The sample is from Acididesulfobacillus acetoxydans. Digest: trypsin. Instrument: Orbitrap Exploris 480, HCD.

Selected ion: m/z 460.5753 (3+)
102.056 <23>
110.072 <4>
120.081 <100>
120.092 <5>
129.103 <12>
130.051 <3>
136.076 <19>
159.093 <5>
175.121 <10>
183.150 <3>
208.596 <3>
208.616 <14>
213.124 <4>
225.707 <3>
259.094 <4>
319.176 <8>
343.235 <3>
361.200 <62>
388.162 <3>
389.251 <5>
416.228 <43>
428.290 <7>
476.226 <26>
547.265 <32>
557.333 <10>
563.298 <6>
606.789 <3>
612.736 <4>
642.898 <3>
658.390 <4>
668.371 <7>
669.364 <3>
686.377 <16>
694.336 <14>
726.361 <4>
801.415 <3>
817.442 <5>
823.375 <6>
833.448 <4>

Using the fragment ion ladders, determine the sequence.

The precursor at m/z 460.5753, charge 3+, has a neutral mass of 1378.704 Da.

We read the y series from the C-terminus, starting from water plus a proton (19.018):
y1 175.121: +156.103 = R
y2 361.200: +186.079 = W
y3 476.226: +115.026 = D
y4 547.265: +71.039 = A
y5 694.336: +147.071 = F
y6 823.375: +129.039 = E
Difference between MH+ and the last y ion: 556.34 = a gap of unknown composition

b-ion series, N-terminus onward, starting at 1.007 (a proton):
b ion 428.290: +427.283 = a gap of unknown composition
b ion 557.333: +129.043 = E
b ion 686.377: +129.044 = E
b ion 833.448: +147.071 = F

Combined: {427.283}EEFADWR. These steps give only the mass of each gap.

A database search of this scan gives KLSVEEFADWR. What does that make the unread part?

KLSV weighs 427.279, for the gap of 427.283.
Calculated mass 1378.688 Da; observed 1378.704 Da.

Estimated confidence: near certain
Fragment ions: 102.056 [E immonium], 120.081 [F immonium], 159.093 [W immonium], 175.121 [y1+], 259.094 [int. EE], 361.200 [y2+], 428.290 [b4+], 476.226 [y3+], 547.265 [y4+], 557.333 [b5+], 668.371 [b6-H2O+], 686.377 [b6+], 694.336 [y5+], 823.375 [y6+], 833.448 [b7+]